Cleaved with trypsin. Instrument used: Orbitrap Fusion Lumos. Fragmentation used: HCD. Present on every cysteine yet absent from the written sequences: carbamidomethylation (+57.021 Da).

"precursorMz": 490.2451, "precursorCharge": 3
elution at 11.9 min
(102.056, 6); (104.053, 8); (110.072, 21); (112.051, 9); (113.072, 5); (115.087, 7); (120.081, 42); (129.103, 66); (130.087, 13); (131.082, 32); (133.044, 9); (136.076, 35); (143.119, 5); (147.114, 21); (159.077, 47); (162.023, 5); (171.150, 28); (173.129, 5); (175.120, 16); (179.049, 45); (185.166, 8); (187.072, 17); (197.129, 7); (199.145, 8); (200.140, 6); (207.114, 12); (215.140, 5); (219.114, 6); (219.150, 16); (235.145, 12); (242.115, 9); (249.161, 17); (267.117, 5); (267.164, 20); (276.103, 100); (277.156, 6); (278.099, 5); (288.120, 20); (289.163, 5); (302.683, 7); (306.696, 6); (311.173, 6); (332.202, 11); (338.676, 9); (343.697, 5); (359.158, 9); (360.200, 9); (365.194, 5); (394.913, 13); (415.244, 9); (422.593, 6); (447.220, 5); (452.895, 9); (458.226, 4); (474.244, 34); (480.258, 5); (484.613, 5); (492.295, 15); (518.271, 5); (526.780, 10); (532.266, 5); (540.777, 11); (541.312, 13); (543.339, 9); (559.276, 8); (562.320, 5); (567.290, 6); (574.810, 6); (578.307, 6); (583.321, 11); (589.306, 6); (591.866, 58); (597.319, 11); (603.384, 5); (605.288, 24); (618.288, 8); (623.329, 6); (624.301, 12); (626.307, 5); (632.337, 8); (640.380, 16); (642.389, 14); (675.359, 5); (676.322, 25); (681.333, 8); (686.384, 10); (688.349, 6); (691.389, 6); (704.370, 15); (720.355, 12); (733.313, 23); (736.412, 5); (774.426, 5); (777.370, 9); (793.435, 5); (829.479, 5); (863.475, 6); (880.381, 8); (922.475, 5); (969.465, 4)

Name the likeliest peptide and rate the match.
* SAEAVHKTNAALPC [very strong, 99%]

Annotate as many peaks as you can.
179.049: y_1; 276.103: y_2; 159.077: b_2; 288.120: b_3; 359.158: b_4; 458.226: b_5; 540.777: b_11++; 597.319: b_12++; 532.266: b_11-NH3++; 131.082: a_2; 102.056: imm E; 110.072: imm H; 133.044: imm C(cam)